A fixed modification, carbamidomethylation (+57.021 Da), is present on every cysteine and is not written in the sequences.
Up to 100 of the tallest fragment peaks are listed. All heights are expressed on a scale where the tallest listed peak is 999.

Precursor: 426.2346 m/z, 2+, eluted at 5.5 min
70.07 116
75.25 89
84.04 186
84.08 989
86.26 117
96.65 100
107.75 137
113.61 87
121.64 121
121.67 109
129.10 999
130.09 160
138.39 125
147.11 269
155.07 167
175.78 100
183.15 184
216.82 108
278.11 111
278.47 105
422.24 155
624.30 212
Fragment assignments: 84.04 (imm(Q-NH3)), 84.08 (imm(K-NH3)), 129.10 (y1-H2O), 130.09 (y1-NH3), 147.11 (y1), 422.24 (y3), 624.30 (y5)
Top candidate: KVSDFQK
Est. probability: 90%
Modifications: none
Formula: C38H62N10O12
Theoretical neutral mass: 850.4549 Da
Precursor error: -0.3 ppm
Share of listed intensity explained: 63%
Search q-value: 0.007
Protein match: UTP--glucose-1-phosphate uridylyltransferase (ASPBRDRAFT_59659, A0A1L9U4G0)
Protein positions: 451-457
Observed mass: 850.455 Da
Order not shown by the fragments: K1-V2, S3-D4, F5-Q6

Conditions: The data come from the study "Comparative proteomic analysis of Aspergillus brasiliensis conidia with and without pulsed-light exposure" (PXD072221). Sample: Aspergillus brasiliensis CBS 101740. Sample details: strain: CBS 101740; material: conidia; treatment: untreated control; dose: 0 J/cm2. The proteins had been digested by trypsin. The measurements were made on Q Exactive HF.